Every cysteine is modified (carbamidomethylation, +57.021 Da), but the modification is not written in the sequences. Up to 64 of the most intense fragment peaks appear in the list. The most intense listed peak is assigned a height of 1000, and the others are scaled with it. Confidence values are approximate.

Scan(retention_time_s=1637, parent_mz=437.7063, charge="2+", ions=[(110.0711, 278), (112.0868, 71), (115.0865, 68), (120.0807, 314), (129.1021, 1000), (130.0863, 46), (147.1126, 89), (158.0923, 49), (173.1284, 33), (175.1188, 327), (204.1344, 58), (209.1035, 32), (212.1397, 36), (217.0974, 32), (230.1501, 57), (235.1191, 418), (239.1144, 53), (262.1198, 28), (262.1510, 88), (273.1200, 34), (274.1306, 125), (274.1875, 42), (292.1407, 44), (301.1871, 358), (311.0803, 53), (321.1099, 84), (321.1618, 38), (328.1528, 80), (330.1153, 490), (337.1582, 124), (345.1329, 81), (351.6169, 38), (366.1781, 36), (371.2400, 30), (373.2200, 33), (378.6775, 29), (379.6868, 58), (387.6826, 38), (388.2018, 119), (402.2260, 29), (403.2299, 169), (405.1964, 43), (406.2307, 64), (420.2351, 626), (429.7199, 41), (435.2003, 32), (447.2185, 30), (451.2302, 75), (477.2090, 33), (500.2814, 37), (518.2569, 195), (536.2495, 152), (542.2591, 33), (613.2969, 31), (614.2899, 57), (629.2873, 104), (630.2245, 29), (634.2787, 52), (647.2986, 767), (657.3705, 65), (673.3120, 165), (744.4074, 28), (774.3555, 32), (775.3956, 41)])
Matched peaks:
120.0807: F immonium
110.0711: H immonium
405.1964: y3
542.2591: y4
613.2969: y5
262.1198: b2
Candidates: {"FNAHKEE": 0.50, "DMQPEVR": 0.05}
Different peptides fit this precursor.

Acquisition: Proteolysis was carried out with trypsin. Run on Orbitrap Exploris 480, fragmented with HCD.